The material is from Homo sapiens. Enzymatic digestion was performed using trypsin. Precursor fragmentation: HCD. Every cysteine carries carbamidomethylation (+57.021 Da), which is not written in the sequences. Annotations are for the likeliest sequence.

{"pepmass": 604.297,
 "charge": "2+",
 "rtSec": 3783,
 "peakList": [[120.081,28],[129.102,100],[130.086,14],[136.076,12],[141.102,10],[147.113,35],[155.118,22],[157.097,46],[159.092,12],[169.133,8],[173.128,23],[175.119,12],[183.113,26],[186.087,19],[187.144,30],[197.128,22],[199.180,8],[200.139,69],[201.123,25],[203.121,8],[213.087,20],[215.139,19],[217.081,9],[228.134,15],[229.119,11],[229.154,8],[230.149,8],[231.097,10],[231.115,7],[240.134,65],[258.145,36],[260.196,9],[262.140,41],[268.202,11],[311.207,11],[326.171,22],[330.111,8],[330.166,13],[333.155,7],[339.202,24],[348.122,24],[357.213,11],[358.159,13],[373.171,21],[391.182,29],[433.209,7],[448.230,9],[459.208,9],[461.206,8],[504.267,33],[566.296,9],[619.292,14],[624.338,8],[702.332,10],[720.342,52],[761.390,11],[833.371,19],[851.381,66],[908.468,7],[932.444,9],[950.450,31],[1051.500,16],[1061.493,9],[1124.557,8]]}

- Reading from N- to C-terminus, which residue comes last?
  K = lysine.

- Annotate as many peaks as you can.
  147.113 y1 +K | 262.140 y2 +D | 391.182 y3 +E | 504.267 y4 +L | 619.292 y5 +D | 720.342 y6 +T | 851.381 y7 +M | 950.450 y8 +V | 1051.500 y9 +T | 157.097 b1 +[Carbamyl]-L | 258.145 b2 +T | 357.213 b3 +V | 130.086 y1-NH3 | 373.171 y3-H2O | 702.332 y6-H2O | 833.371 y7-H2O | 932.444 y8-H2O | 240.134 b2-H2O | 339.202 b3-H2O | 129.102 a1 | 230.149 a2 | 173.128 internal-TV-CO | 183.113 internal-TV-H2O | 201.123 internal-TV | 203.121 internal-VM-CO | 217.081 internal-TD | 229.119 internal-DL | 231.115 internal-VM | 330.111 internal-MTD-H2O | 330.166 internal-TDL | 348.122 internal-MTD | 358.159 internal-DLE | 433.209 internal-TVMT | 459.208 internal-TDLE | 461.206 internal-MTDL

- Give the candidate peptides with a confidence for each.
  [Carbamyl]-LTVMTDLEDK
How sure: 99%

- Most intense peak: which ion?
  The identity of the m/z 129.102 peak is a1: the first residue (L), charge 1+, minus CO.

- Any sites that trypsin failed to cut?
  Missed cleavages: none.